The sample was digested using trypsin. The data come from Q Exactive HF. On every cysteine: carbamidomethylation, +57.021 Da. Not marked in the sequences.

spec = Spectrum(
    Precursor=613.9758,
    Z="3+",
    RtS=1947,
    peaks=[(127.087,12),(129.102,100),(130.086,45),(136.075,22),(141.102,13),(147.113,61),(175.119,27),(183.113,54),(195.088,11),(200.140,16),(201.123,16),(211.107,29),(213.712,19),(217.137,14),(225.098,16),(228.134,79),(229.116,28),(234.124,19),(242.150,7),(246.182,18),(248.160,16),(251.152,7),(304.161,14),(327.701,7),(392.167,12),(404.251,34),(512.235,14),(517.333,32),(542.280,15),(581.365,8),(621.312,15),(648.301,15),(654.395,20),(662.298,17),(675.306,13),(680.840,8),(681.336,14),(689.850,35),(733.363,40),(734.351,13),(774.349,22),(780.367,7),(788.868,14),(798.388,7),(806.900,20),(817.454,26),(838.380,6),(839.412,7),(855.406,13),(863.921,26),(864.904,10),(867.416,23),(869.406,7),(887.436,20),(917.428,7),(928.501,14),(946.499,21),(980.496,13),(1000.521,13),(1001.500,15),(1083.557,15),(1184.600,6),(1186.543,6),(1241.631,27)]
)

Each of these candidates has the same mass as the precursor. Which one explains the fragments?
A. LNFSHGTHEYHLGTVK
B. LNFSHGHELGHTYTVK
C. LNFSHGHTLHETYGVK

Answer: A

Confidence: very high, 99%
Peaks accounted for: 147.113: y1, 246.182: y2, 404.251: y4, 517.333: y5, 654.395: y6, 327.701: y6 2+, 817.454: y7, 946.499: y8, 1083.557: y9, 542.280: y9 2+, 1184.600: y10, 1241.631: y11, 621.312: y11 2+, 689.850: y12 2+, 733.363: y13 2+, 806.900: y14 2+, 863.921: y15 2+, 228.134: b2, 512.235: b9 2+, 1186.543: b10, 662.298: b11 2+, 129.102: y1-H2O, 130.086: y1-NH3, 928.501: y8-H2O, 680.840: y12-H2O 2+, 681.336: y12-NH3 2+, 798.388: y14-NH3 2+, 855.406: y15-NH3 2+, 211.107: b2-NH3, 788.868: b14-H2O 2+, 200.140: a2, 183.113: int TV-H2O, 195.088: int HG, 201.123: int TV, 225.098: int SH, 251.152: int HL, 136.075: imm. Y